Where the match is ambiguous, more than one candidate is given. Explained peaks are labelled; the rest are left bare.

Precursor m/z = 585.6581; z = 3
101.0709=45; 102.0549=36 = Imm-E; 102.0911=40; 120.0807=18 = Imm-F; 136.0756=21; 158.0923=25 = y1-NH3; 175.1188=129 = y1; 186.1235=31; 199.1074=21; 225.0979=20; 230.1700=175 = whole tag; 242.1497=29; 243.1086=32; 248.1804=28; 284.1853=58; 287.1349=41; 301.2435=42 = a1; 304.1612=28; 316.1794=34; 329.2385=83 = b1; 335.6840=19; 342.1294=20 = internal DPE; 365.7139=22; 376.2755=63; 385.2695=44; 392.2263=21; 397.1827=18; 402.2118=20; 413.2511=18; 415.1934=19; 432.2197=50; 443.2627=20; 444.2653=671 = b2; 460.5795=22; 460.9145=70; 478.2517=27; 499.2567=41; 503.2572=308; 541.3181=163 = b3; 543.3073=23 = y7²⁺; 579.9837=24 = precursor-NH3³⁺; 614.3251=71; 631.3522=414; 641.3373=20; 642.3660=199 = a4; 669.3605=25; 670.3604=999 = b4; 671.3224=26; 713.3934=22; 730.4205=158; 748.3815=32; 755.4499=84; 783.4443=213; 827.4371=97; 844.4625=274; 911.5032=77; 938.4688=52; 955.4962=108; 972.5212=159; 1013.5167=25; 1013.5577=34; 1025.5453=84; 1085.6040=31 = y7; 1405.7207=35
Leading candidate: [+229.1629]-VDPEDPHK[+229.1629]GFR
Probability correct: 90%
Not ruled out: none in contention
PTMs: a TMT 6/10/11-plex tag on the N-terminus and a TMT 6/10/11-plex tag on K8
Molecular formula: C73[13C]8H125N19[15N]2O22
Mass error: +0.4 ppm
Intensity explained: 45%
Backbone bonds with an ion: 5 of 10
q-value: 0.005
Protein match: Acetyl-CoA carboxylase 2 (Acacb, E9Q4Z2)
Measured neutral mass: 1753.952 Da
Termini: one end was not made by the enzyme

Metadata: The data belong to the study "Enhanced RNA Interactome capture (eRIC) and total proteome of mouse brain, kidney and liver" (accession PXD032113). This one is from Mus musculus. Sample details: strain: C57BL/6J; genotype: wild type. Digestion of the proteins employed trypsin. For these measurements the instrument was Orbitrap Fusion Lumos.